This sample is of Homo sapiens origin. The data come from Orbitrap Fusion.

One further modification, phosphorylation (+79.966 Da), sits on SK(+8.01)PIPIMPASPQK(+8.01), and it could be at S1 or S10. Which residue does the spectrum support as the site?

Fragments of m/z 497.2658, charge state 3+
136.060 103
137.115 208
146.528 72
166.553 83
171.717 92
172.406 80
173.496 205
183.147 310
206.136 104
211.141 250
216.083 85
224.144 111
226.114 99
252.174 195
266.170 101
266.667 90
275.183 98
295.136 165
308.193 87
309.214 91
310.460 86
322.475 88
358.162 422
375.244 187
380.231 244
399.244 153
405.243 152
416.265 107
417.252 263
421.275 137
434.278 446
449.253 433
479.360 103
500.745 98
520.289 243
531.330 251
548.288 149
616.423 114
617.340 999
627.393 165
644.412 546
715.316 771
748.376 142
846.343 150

Looking at b4 at 434.278, b6 at 644.412 and y6 at 715.316, the match is with S10, not with S1. It sits on S10: SK(+8.01)PIPIMPAS(+79.97)PQK(+8.01).

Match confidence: near certain, 99%
Ions assigned:
- y6-H3PO4, 617.340
- y6, 715.316
- b6, 644.412
- b4, 434.278
- y4-H3PO4, 449.253
- y6^2+, 358.162
- internal PI-CO, 183.147
- b4-NH3, 417.252
- b5, 531.330
- internal PI, 211.141
- y3, 380.231
- y5-H3PO4, 520.289
- y1-H2O, 137.115
- b6-NH3, 627.393
- y7, 846.343
- y7-H3PO4, 748.376
- internal PIPI, 421.275
- a6, 616.423
- b2, 224.144
- b4-H2O, 416.265
- b2-H2O, 206.136
- b5^2+, 266.170
- internal PQ, 226.114
- internal PIP, 308.193